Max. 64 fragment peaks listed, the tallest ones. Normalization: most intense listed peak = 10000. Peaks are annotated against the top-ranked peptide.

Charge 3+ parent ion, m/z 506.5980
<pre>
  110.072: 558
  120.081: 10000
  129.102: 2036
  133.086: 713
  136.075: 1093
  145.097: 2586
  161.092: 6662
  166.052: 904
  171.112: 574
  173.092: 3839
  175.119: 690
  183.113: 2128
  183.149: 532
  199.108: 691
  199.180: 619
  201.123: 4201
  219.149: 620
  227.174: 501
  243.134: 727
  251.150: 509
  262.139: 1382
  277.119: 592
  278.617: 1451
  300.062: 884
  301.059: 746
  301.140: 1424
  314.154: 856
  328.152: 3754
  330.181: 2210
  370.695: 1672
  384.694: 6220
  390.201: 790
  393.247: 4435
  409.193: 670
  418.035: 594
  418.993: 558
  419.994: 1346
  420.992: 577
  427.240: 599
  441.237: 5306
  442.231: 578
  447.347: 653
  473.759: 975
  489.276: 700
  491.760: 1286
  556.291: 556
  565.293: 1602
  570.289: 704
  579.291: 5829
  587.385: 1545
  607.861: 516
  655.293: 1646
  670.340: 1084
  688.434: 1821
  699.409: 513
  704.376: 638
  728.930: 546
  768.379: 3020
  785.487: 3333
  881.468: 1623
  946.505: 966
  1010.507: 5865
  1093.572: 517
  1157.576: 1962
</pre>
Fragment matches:
  161.092 y2 +AA
  262.139 y3 +T
  409.193 b3 +RDH
  278.617 b4^2 +M(+15.99)
  655.293 b5 +V
  328.152 b5^2
  768.379 b6 +L
  384.694 b6^2
  881.468 b7 +L
  441.237 b7^2
  1010.507 b8 +E
  1157.576 b9 +F
  579.291 b9^2
  946.505 b8-CH4SO
  1093.572 b9-CH4SO
  570.289 b9-H2O^2
  670.340 b11-H2O^2
  145.097 int. TA-CO
  173.092 int. TA
  183.113 int. VT-H2O
  199.180 int. LL-CO
  201.123 int. VT
  227.174 int. LL
  243.134 int. LE
  277.119 int. EF
  390.201 int. LEF
  110.072 imm(H)
  120.081 imm(F)
Top hit: RDHM(+15.99)VLLEFVTAA [99%]
PTMs: oxidation on M4; Molecular formula: C67H108N18O20S; Calculated mass: 1516.7708 Da; Matched intensity: 66%; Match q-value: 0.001; Protein's organism: Aequorea victoria; Cleavage: one end was not made by the enzyme; Order not shown by the fragments: R1-H3

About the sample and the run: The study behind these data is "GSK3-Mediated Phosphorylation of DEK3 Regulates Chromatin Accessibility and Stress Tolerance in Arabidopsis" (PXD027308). The sample derives from Arabidopsis thaliana. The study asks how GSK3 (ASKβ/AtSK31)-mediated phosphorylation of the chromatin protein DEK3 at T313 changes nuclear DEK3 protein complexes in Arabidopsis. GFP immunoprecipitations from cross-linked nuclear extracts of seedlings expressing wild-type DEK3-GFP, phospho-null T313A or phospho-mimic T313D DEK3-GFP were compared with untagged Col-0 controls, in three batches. Sample details: material: seedling nuclei; time: 10 days old; genotype: DEK3 T313D-GFP (phospho-mimic); treatment: GFP immunoprecipitation; extract: anti-GFP pull-down of cross-linked nuclear extract. Protein digestion was performed with trypsin. MS instrument: Q Exactive | fragmentation: HCD.